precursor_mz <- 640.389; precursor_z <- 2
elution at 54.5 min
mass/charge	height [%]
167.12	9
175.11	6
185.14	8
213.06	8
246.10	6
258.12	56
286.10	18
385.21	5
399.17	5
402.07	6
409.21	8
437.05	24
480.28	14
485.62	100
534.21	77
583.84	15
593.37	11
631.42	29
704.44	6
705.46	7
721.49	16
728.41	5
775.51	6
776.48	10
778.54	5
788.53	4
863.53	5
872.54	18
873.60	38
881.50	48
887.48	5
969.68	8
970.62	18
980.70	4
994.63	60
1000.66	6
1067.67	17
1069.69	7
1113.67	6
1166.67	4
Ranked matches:
1. R[+10.0083]ILVATNLFGR[+10.0083] (confident)
Mods: a heavy SILAC label on R1 and a heavy SILAC label on R11
Calculated mass: 1278.7675 Da
Intensity explained: 19%
Bonds covered: 6 of 10
Precursor neutral mass: 1278.763 Da
Residues the ladder does not order: A5-N7, L8-G10
Peak labels:
m/z 167.12: y1-H2O
m/z 185.14: y1
m/z 631.42: prec-H2O++
m/z 778.54: b7
m/z 788.53: y7
m/z 863.53: a8
m/z 873.60: b8-H2O
m/z 887.48: y8
m/z 1000.66: y9
m/z 1067.67: a10
m/z 1113.67: y10

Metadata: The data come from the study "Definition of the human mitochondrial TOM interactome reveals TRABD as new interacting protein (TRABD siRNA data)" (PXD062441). In terms of species, the sample is from Homo sapiens. Cleavage enzyme: trypsin. Instrument used: Orbitrap Ascend. Fragmentation used: HCD. Fragments were measured at unit resolution, so match them within 0.5 m/z.